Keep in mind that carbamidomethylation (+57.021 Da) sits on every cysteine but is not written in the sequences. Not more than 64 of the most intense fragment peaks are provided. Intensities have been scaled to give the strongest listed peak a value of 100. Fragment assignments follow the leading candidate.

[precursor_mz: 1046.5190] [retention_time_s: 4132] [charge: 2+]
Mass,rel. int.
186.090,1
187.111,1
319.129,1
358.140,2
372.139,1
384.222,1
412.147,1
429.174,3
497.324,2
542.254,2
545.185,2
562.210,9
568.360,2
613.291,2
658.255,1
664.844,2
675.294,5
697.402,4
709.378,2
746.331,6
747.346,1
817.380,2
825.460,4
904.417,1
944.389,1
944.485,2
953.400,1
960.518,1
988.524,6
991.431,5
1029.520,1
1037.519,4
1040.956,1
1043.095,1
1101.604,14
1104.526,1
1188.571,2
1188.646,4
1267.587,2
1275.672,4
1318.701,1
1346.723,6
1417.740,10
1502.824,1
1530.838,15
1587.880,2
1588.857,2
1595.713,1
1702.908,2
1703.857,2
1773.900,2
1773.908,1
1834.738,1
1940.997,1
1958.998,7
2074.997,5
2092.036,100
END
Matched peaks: {"y3": 319.129, "y6": 562.210, "y7": 675.294, "y8": 746.331, "y9": 817.380, "y10": 904.417, "y11": 991.431, "y12": 1104.526, "y13": 1267.587, "y16": 1595.713, "b4": 497.324, "b5": 568.360, "b6": 697.402, "b7": 825.460, "b8": 988.524, "b9": 1101.604, "b10": 1188.646, "b11": 1275.672, "b12": 1346.723, "b13": 1417.740, "b13^2": 709.378, "b14": 1530.838, "b15": 1587.880, "b16": 1702.908, "b17": 1773.908, "b18^2": 944.485, "b19": 1958.998, "y6-NH3": 545.185, "y7-NH3": 658.255, "b12-H2O^2": 664.844, "b19-H2O": 1940.997, "precursor-H2O^2": 1037.519, "precursor": 2092.036, "internal AN": 186.090, "internal GDAN": 358.140}
Interpretation: RVQLAEQYLSSAALGDANAD
Estimated probability: 99%
Could also be: n/a
PTMs: none
Error: +0.1 ppm
Intensity explained: 87%
Backbone bonds with an ion: 16 of 19
Termini: one end was not made by the enzyme
Order not shown by the fragments: R1-L4

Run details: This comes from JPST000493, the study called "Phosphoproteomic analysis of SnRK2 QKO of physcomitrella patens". Recorded for this sample: organism: Physcomitrella patens. Digestion protease: trypsin. The experiment used TripleTOF 5600 as its mass spectrometer.